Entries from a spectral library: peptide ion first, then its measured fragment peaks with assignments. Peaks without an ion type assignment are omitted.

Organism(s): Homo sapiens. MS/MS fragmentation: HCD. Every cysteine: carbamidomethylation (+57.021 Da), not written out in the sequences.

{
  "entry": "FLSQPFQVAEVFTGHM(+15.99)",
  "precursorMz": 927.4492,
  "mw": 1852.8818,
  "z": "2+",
  "productMz": [233.165,261.159,303.113,311.171,329.181,330.177,348.193,360.132,373.186,458.242,461.179,472.255,608.247,672.331,707.316,744.849,836.353,843.394,907.396,1006.472,1117.496,1134.522,1314.647,1378.637],
  "int": [100,84,24,12,10,7,10,9,56,7,21,10,29,8,24,7,18,10,35,29,9,7,58,59],
  "label": ["a2","b2","y2","int. LSQ-H2O","int. LSQ","b3-H2O","b3","y3","int. QPF","b4-H2O","y4","int. PFQV","y5","int. PFQVAE","y6","y13-H2O++","y7","y8-CH4SO","y8","y9","y10-NH3","y10","y12-CH4SO","y12"]
}
Match probability: 99%